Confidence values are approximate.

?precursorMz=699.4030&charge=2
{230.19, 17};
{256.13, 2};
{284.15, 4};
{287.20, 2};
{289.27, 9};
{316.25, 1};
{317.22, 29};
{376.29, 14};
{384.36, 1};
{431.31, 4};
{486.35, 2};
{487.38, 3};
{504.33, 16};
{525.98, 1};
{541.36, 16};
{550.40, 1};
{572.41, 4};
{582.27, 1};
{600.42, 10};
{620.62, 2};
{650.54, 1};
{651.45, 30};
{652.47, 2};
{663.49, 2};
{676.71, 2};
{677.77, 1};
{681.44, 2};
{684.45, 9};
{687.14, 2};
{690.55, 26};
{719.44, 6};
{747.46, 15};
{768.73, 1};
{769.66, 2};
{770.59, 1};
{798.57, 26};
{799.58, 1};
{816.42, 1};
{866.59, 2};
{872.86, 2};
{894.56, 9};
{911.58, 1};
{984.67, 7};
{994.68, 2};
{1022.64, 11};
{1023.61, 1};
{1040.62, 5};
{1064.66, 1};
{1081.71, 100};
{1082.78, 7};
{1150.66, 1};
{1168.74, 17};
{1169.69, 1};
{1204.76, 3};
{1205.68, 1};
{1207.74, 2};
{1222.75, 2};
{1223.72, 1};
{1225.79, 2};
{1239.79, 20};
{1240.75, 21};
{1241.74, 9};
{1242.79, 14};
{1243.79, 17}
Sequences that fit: {"(tmt)-SPWFFQK(tmt)": "99%"}
PTMs: a TMT 6/10/11-plex tag on the N-terminus and a TMT 6/10/11-plex tag on K7; Molecular formula: C64[13C]8H102N12[15N]2O14; Precursor mass error: +0.4 ppm; Bonds covered: 6 of 6; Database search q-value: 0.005; Protein: Constitutive coactivator of peroxisome proliferator-activated receptor gamma (FAM120B, Q96EK7); Residues: 311-317; Protein's organism: Homo sapiens; Measured neutral mass: 1396.791 Da
Fragment ions: [(1081.71, "y6"), (651.45, "y3"), (317.22, "b1"), (690.55, "p-H2O^2"), (798.57, "y4"), (504.33, "y2"), (541.36, "y6^2"), (747.46, "b4"), (376.29, "y1"), (1022.64, "b6"), (600.42, "b3"), (289.27, "a1"), (894.56, "b5"), (984.67, "y5"), (1082.78, "y6 M+1"), (719.44, "a4"), (572.41, "a3"), (487.38, "y2-NH3"), (866.59, "a5"), (652.47, "y3 M+1"), (1023.61, "b6 M+1"), (799.58, "y4 M+1")]

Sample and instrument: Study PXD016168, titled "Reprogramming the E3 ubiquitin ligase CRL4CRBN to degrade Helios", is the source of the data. The sample was obtained from Homo sapiens. Digestion of the proteins employed trypsin. How were the spectra acquired? On Orbitrap Fusion Lumos, using CID. Fragment masses are of low resolution, good to about 0.5 m/z.